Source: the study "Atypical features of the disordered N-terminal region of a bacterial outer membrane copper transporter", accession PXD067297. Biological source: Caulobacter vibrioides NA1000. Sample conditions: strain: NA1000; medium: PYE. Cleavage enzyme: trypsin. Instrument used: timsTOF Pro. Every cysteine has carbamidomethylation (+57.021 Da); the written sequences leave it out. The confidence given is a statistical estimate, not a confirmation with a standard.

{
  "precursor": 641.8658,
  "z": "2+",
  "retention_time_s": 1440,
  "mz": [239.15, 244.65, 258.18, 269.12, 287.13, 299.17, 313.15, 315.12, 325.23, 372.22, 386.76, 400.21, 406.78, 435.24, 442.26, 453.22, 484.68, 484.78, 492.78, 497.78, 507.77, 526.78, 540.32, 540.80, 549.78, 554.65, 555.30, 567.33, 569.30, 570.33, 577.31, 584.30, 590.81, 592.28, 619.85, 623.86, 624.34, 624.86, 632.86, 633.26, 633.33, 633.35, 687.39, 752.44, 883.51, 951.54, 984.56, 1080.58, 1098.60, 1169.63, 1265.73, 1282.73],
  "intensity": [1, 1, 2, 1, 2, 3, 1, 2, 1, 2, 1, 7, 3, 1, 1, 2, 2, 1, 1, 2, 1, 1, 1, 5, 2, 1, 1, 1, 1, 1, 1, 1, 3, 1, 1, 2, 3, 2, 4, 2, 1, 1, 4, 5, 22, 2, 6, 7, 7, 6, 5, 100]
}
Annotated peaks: 1282.73 precursor | 883.51 y7 | 1080.58 y9-H2O | 1098.60 y9 | 400.21 b4 | 1169.63 y10 | 984.56 y8 | 752.44 b7 | 540.80 y9-H2O++ | 687.39 y5 | 632.86 precursor-H2O++ | 299.17 b3 | 372.22 a4 | 287.13 int. ANT | 492.78 y8++ | 633.35 precursor-NH3++ | 442.26 y7++
First choice: LANTPVRPTWK
Confidence: near certain
Modified residues: none
Chemical formula: C59H95N17O15
Calculated monoisotopic mass: 1281.7194 Da
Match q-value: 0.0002
Source protein: Aminopeptidase (CCNA_02933, A0A0H3CBT6)
Species: Caulobacter vibrioides
Termini: one end was not made by the enzyme
Residues whose order the peaks leave open: P5-V6, P8-K11